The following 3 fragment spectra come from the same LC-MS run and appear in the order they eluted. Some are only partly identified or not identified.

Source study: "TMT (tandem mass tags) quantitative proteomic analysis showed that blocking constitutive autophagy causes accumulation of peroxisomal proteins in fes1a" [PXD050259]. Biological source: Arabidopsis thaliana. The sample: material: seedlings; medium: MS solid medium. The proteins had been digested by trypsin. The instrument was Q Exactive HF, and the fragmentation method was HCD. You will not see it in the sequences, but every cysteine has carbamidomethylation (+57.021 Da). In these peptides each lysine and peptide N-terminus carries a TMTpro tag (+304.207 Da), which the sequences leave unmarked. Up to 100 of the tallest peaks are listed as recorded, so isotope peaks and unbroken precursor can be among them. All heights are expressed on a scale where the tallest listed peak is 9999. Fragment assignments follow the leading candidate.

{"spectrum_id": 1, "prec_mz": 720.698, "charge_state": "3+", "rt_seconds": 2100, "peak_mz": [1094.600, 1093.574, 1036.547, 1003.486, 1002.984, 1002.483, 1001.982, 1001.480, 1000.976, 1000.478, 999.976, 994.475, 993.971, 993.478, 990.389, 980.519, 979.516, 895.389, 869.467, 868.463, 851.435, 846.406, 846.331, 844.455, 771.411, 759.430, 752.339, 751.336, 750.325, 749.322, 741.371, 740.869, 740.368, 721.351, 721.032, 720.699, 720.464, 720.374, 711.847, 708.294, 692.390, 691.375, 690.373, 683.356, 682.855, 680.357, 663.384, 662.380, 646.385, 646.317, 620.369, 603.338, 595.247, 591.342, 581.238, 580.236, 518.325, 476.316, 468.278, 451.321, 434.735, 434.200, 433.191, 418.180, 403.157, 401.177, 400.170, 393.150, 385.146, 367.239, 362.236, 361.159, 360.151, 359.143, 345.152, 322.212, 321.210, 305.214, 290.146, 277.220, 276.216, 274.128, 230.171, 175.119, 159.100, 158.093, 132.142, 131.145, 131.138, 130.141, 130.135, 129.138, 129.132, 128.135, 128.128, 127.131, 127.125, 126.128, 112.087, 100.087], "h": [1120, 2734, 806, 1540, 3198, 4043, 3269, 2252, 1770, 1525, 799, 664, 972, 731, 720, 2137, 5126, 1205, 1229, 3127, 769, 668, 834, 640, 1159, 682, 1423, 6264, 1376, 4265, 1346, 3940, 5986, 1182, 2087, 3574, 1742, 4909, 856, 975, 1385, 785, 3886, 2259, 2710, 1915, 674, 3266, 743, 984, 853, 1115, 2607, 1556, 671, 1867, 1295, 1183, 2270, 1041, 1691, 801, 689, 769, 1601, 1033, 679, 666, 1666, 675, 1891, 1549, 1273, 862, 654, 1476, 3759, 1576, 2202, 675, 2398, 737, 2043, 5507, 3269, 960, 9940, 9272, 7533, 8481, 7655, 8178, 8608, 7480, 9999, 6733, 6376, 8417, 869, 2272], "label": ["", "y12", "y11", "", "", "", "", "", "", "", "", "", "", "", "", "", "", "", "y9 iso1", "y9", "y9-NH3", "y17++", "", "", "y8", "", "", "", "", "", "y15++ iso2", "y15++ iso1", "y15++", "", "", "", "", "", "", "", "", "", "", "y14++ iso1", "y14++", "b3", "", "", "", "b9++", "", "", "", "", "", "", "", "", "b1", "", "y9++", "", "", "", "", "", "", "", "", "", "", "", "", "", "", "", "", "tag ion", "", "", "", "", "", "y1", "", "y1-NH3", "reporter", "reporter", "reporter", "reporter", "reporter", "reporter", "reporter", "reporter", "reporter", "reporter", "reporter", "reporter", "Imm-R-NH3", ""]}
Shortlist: {"YPDDRDGPAPPGNVGATR with an M+1 precursor": 0.99}
Mods: only the fixed ones
Formula: C86[13C]7H144N26[15N]2O31
Order taken from the database: P2-D3, R5-D6, P8-A9, P11-T17

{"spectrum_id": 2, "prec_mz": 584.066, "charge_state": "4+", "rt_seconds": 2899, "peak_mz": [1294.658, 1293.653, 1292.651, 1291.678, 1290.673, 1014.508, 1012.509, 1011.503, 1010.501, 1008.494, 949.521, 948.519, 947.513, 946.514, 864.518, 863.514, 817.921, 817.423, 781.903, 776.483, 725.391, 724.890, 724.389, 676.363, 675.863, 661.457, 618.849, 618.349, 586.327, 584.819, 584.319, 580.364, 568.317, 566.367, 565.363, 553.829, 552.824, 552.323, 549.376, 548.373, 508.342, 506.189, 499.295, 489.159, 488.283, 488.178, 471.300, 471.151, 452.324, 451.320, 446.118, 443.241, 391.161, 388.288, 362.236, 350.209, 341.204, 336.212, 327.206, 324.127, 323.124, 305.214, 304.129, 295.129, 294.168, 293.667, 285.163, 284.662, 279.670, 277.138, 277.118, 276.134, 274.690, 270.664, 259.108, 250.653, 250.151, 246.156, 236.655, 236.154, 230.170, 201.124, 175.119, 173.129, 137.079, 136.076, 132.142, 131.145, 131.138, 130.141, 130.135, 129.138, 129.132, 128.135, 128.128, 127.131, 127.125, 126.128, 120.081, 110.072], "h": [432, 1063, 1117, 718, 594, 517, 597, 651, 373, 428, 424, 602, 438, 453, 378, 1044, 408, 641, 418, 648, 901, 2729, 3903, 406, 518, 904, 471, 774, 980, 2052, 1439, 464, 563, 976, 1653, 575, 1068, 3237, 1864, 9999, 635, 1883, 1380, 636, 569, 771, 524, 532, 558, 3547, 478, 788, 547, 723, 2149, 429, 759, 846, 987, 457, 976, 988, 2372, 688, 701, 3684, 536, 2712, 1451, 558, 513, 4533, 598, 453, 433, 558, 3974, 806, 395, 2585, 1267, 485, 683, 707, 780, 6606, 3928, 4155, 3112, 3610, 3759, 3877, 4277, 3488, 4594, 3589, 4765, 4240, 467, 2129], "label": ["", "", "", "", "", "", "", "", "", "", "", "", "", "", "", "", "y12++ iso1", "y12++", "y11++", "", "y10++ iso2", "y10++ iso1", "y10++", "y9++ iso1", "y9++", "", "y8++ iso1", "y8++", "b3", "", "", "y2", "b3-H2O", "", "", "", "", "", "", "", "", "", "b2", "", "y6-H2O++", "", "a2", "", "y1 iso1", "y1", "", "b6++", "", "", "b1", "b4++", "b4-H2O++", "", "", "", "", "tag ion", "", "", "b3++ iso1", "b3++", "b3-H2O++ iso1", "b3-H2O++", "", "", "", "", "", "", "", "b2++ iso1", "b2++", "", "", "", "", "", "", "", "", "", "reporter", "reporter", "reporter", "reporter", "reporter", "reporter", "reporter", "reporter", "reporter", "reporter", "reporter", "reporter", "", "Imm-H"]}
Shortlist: {"GHSLADPDELRDAAEK with an M+1 precursor": 0.99}
Mods: only the fixed ones
Formula: C87[13C]14H164N24[15N]4O34
Order taken from the database: E9-A14

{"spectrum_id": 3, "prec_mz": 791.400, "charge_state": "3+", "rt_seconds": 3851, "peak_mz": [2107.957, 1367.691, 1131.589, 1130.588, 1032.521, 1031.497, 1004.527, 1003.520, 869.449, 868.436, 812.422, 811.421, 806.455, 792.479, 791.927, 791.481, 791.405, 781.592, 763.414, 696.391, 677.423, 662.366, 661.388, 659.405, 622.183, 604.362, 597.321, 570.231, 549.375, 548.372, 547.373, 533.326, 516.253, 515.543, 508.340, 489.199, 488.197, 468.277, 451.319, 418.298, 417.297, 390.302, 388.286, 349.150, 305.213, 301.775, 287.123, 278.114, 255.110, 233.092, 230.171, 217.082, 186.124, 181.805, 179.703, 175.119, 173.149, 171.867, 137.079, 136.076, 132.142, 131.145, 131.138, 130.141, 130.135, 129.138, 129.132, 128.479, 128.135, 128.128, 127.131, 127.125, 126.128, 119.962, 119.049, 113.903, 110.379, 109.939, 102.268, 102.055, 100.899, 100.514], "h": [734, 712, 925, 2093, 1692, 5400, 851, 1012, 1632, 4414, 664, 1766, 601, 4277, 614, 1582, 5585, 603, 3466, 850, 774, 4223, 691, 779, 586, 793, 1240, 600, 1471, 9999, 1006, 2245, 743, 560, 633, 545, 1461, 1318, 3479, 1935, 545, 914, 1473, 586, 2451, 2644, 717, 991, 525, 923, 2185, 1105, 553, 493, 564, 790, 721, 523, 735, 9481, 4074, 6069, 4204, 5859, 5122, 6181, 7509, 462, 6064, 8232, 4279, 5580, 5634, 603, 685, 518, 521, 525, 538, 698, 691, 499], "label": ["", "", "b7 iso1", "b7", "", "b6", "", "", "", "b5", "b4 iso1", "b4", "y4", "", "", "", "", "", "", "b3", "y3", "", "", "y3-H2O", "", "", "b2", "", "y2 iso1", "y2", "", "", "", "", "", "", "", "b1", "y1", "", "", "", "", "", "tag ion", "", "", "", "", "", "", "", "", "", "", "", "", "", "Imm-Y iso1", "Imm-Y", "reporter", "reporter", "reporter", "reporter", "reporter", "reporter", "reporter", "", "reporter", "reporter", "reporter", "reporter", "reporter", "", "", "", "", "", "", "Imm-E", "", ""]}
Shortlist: {"YEVDGYVYN[Deamidated]SAEEPK": 0.65, "YEVDGYVYNSAEEPK with an M+1 precursor": 0.15, "YEVDGYVYNASEEPK with an M+1 precursor": 0.10}